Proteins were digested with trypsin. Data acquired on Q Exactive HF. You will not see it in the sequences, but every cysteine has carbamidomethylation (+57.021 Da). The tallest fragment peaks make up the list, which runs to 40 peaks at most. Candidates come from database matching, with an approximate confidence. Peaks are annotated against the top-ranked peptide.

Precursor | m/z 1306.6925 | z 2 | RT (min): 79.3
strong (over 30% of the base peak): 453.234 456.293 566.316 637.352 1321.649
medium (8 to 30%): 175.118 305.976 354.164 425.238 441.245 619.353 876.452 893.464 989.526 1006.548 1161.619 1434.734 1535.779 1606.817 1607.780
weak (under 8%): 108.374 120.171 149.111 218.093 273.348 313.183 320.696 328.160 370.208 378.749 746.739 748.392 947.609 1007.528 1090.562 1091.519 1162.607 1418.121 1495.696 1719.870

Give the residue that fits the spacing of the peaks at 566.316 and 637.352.
That is a gap of 71.036, so it matches alanine (A) (residue mass 71.037).

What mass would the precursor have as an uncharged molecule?
2611.370 Da, calculated as (m/z − 1.00728) × 2.

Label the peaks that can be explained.
175.118 = y1 +R, 456.293 = y4 +PAI, 619.353 = y5 +Y, 748.392 = y6 +E, 876.452 = y7 +Q, 1161.619 = y10 +ATL, 1321.649 = y11 +C, 1434.734 = y12 +L, 1535.779 = y13 +T, 1606.817 = y14 +A, 354.164 = b3 +(-17.03)-QLE, 453.234 = b4 +V, 566.316 = b5 +L, 637.352 = b6 +A, 893.464 = b8 +QQ, 1006.548 = b9 +I, 425.238 = a4, 313.183 = int. LAQ, 328.160 = int. AQQ, 370.208 = int. QQI, 441.245 = int. LAQQ

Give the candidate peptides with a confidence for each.
1. (-17.03)-QLEVLAQQIATLCATLQEYPAIR | secure

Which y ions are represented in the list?
y1, y4, y5, y6, y7, y10, y11, y12, y13 and y14.

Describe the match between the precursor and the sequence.
Theory gives m/z 1306.6913; the error is then +0.9 ppm.

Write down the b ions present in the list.
b3, b4, b5, b6, b8 and b9.

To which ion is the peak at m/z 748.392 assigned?
The ion observed at m/z 748.392 is y6. It represents the last 6 residues (EYPAIR), charge 1+.